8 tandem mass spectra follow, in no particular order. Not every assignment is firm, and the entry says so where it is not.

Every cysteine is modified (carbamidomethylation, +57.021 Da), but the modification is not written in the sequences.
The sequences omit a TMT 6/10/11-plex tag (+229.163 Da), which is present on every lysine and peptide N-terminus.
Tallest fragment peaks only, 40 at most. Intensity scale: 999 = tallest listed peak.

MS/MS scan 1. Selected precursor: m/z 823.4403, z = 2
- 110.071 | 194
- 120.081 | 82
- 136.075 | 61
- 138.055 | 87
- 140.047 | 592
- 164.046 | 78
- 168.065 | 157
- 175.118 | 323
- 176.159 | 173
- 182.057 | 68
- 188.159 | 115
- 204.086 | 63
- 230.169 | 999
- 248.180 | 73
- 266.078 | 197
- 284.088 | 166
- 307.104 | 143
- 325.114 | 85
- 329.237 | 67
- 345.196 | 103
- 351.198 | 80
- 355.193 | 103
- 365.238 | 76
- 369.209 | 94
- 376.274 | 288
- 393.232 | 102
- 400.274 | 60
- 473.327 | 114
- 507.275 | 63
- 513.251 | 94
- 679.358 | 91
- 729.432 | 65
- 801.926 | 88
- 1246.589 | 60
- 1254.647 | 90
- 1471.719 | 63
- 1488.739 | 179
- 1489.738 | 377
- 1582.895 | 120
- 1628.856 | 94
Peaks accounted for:
175.12: y1+ +R
393.23: b1+ +Y
507.28: b2+ +N
679.36: b4+ +TA
365.24: a1+
120.08: immonium F
136.08: immonium Y
230.17: whole tag
Possible identities: {"YNTAFSSSGTILR": "more likely than not, 75%"}

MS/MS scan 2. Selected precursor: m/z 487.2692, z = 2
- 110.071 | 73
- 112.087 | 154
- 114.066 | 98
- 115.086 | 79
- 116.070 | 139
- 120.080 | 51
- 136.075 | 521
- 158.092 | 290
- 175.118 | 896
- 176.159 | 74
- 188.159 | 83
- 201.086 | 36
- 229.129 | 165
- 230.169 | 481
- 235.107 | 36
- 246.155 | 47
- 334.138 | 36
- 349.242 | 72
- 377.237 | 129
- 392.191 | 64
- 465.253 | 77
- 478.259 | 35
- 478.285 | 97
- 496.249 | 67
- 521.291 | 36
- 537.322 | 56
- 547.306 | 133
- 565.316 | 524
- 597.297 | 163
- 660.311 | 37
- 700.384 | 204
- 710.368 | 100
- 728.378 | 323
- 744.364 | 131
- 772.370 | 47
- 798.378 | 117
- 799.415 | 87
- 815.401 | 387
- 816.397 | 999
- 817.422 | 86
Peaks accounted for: -
Possible identities: unidentified

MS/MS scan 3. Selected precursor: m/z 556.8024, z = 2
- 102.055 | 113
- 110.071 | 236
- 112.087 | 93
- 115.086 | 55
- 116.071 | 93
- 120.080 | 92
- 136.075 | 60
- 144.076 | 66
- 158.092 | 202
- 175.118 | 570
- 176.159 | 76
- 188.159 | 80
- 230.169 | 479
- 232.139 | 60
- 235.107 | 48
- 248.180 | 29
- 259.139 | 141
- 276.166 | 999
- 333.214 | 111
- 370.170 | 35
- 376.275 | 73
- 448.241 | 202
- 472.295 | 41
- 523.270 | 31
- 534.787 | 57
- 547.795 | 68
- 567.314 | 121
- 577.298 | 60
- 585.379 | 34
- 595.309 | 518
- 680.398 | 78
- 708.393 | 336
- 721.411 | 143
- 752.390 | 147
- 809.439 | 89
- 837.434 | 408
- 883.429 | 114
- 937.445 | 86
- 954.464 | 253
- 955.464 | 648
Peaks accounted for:
175.12: y1+ +R
276.17: y2+ +T
752.39: y6+
448.24: b2+ +MS
595.31: b3+ +F
708.39: b4+ +I
837.43: b5+ +E
158.09: y1-NH3+
259.14: y2-NH3+
577.30: b3-H2O+
333.21: a1+
567.31: a3+
680.40: a4+
809.44: a5+
547.80: p-H2O++
235.11: int. SF
102.06: immonium E
112.09: immonium R-NH3
120.08: immonium F
230.17: whole tag
Possible identities: {"MSFIETR": "highly likely, 90%"}

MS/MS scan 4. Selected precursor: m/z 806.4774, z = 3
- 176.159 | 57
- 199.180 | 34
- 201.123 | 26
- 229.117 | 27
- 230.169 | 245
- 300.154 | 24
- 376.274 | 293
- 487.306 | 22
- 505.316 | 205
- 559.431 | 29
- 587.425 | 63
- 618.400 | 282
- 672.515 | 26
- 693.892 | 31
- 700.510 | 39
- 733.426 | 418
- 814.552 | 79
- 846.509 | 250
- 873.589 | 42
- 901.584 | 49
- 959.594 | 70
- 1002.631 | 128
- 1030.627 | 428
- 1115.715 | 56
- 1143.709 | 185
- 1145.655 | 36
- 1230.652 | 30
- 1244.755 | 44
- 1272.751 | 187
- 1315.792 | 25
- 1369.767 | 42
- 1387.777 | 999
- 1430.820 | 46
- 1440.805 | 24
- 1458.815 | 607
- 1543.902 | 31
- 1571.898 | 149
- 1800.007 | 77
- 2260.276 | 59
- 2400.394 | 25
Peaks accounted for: -
Possible identities: unassigned

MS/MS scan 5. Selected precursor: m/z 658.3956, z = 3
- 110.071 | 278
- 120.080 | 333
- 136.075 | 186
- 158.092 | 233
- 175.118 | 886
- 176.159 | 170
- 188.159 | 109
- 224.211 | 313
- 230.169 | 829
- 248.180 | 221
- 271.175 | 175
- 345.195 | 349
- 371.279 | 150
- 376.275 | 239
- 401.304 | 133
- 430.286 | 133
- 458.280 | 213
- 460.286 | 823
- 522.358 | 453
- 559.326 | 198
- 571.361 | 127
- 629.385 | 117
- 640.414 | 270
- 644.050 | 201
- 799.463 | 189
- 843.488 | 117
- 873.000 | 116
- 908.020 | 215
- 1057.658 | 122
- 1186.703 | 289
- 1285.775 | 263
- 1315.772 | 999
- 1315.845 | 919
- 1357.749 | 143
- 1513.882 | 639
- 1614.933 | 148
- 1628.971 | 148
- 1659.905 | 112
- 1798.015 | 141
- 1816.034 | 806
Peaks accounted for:
175.12: y1+ +R
460.29: y4+ +TAL
1628.97: y12+
345.20: b1+ +D
458.28: b2+ +L
571.36: b3+ +L
1057.66: b5+ +KE
1186.70: b6+ +E
1285.78: b7+ +V
1513.88: b9+ +ID
1614.93: b10+ +T
843.49: b11++ +A
158.09: y1-NH3+
271.18: y2-NH3+
430.29: a2+
230.17: whole tag
Possible identities: {"DLLKEEVIDTALR": "almost certain, 98%"}

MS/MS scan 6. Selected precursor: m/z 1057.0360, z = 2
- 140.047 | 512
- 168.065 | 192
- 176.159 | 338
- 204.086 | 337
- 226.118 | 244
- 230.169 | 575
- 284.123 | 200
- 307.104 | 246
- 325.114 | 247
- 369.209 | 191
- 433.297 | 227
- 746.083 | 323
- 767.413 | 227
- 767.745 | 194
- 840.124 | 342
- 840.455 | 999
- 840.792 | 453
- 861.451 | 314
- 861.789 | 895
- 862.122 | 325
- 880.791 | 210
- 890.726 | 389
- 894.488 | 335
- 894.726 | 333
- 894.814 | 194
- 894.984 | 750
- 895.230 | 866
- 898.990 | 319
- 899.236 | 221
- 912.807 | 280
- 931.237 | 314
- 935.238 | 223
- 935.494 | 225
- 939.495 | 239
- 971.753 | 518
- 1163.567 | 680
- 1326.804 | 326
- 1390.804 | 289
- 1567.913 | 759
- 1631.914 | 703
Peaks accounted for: -
Possible identities: no peptide assigned

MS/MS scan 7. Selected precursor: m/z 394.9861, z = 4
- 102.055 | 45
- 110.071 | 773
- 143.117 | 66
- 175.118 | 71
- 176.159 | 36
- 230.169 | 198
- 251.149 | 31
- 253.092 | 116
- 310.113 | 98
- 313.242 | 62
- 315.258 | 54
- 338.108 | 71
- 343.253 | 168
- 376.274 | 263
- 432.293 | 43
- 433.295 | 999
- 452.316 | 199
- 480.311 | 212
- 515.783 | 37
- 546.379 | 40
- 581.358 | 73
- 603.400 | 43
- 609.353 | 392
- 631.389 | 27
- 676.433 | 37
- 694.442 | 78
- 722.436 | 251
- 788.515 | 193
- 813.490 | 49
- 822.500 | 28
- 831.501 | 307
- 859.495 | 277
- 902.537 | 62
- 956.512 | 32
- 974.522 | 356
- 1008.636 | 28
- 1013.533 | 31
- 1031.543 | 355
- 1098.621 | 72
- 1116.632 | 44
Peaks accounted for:
376.27: y1+ +K
433.30: y2+ +G
546.38: y3+ +I
603.40: y4+ +G
343.25: b1+ +L
480.31: b2+ +H
609.35: b3+ +E
722.44: b4+ +I
859.50: b5+ +H
974.52: b6+ +D
1031.54: b7+ +G
956.51: b6-H2O+
1013.53: b7-H2O+
315.26: a1+
452.32: a2+
581.36: a3+
694.44: a4+
831.50: a5+
251.15: int. IH
253.09: int. HD
310.11: int. HDG
102.06: immonium E
110.07: immonium H
230.17: whole tag
Possible identities: {"LHEIHDGIGK": "almost certain, 99%"}

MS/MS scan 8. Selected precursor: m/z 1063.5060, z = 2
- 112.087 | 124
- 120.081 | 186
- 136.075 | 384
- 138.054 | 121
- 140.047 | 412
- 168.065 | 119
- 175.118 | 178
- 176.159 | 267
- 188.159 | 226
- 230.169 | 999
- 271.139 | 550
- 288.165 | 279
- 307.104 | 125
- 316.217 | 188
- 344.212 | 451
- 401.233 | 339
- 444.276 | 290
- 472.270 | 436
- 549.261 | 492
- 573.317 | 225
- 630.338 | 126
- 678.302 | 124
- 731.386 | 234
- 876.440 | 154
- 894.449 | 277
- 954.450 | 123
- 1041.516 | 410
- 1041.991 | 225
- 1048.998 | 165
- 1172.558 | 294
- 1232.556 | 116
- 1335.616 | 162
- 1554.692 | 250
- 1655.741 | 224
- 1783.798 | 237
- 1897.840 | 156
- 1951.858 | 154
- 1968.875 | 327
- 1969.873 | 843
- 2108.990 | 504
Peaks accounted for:
175.12: y1+ +R
288.17: y2+ +P[Oxidation]
549.26: y5+ +SSS
678.30: y6+ +E
954.45: y8+ +YI
1232.56: y10+ +FM
344.21: b1+ +N
401.23: b2+ +G
472.27: b3+ +A
573.32: b4+ +T
630.34: b5+ +G
731.39: b6+ +T
894.45: b7+ +Y
1041.52: b8+ +F
1172.56: b9+ +M
1335.62: b10+ +Y
271.14: y2-NH3+
876.44: b7-H2O+
316.22: a1+
444.28: a3+
112.09: immonium R-NH3
120.08: immonium F
136.08: immonium Y
230.17: whole tag
Possible identities: {"NGATGTYFMYIESSSP[Oxidation]R": "almost certain, 99%"}

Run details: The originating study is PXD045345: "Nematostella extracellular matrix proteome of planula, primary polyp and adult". The sample was prepared from Nematostella vectensis. The digesting enzyme was trypsin. Data acquired on Q Exactive.